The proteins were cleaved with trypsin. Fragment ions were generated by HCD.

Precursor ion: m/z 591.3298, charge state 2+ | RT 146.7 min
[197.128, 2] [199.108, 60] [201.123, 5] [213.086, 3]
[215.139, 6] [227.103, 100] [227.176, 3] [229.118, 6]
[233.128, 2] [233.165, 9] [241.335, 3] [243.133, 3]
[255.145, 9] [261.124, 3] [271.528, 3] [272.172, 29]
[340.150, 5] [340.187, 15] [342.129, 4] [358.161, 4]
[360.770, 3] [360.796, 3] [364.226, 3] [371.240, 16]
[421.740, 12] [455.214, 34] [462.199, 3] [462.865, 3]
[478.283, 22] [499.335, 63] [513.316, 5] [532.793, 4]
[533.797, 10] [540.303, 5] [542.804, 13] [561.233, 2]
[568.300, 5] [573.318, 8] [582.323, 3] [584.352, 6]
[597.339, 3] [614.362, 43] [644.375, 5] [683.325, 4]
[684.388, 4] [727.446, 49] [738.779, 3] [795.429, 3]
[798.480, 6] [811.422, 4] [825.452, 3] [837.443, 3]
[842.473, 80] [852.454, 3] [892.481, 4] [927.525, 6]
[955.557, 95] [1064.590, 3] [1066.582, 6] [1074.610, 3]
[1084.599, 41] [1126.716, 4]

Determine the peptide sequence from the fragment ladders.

For the precursor at m/z 591.3298 in charge state 2+, the neutral mass is 1180.645 Da.

Starting from water plus a proton (19.018), the y series reads from the C-terminus:
y2 272.172: +253.154 = possibly P + R (order not shown)
y3 371.240: +99.068 = V
y4 499.335: +128.095 = K
y5 614.362: +115.027 = D
y6 727.446: +113.084 = L/I
y7 842.473: +115.027 = D
y8 955.557: +113.084 = L/I
y9 1084.599: +129.042 = E
Step from the last y ion to MH+: 97.05 = P

b series, N-terminal end first, starting from the mass of a proton (1.007):
b2 227.103: +226.096 = possibly E + P (order not shown)
b3 340.187: +113.084 = L/I
b4 455.214: +115.027 = D
b5 568.300: +113.086 = L/I
b6 683.325: +115.025 = D
b7 811.422: +128.097 = K
What is left from the last b ion to MH+ less water: 352.22 = an unresolved gap

Putting the steps together: PELDLDKV[253.154 Da]. This is not a full sequence. L stands for leucine or isoleucine, which have the same mass.

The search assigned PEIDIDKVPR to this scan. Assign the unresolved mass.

PR accounts for the 253.154 gap (calc. 253.154).
Its calculated mass is 1180.645 Da, and the precursor gives 1180.645.

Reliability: 0.99
Peak labels: 197.13 is internal VP, 199.11 is a2, 201.12 is internal ID-CO, 215.14 is internal EI-CO, 227.10 is b2, 229.12 is internal ID, 243.13 is internal EI, 255.15 is y2-NH3, 272.17 is y2, 340.15 is internal EID-H2O, 340.19 is b3, 358.16 is internal EID, 364.23 is y6^2, 371.24 is y3, 421.74 is y7^2, 455.21 is b4, 478.28 is y8^2, 499.34 is y4, 533.80 is y9-H2O^2, 540.30 is a5, 542.80 is y9^2, 568.30 is b5, 582.32 is precursor-H2O^2, 597.34 is y5-NH3, 614.36 is y5, 683.33 is b6, 727.45 is y6, 811.42 is b7, 825.45 is y7-NH3, 842.47 is y7, 892.48 is b8-H2O, 955.56 is y8, 1066.58 is y9-H2O, 1084.60 is y9